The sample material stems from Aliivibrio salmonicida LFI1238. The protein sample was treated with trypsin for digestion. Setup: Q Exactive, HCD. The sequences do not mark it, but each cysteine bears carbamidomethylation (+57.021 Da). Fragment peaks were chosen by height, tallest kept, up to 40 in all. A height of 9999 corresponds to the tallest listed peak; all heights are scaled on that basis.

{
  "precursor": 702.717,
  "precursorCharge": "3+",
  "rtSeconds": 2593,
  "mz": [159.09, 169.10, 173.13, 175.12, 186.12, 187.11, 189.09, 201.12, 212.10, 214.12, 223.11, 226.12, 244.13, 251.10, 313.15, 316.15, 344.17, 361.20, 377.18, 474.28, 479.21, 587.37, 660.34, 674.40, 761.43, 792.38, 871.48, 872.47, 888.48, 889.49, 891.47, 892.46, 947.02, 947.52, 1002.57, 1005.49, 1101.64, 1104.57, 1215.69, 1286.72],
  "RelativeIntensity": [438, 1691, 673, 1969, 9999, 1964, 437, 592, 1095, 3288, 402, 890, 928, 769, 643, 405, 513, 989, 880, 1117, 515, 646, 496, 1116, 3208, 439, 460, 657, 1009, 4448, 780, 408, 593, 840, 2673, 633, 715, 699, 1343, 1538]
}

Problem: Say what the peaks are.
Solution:
186.12 a2
889.49 y7
214.12 b2
761.43 y6
1002.57 y8
175.12 y1
1286.72 y11
1215.69 y10
474.28 y3
674.40 y5
361.20 y2
244.13 int DK
377.18 b3
947.52 y16 2+ isotope
251.10 int YS
1101.64 y9
1104.57 b10
173.13 int SI-CO
872.47 y7-NH3
587.37 y4
1005.49 b9
947.02 y16 2+
201.12 int SI
479.21 int YSID
344.17 y2-NH3
871.48 y7-H2O
159.09 imm(W)
316.15 int SID
223.11 int YS-CO

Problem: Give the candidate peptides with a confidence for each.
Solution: NVYSIDKANVLQSSILWR (confidence 99%)

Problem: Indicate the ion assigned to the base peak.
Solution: m/z 186.12 is due to a2, that is, the first 2 residues (NV), charge 1+, minus CO.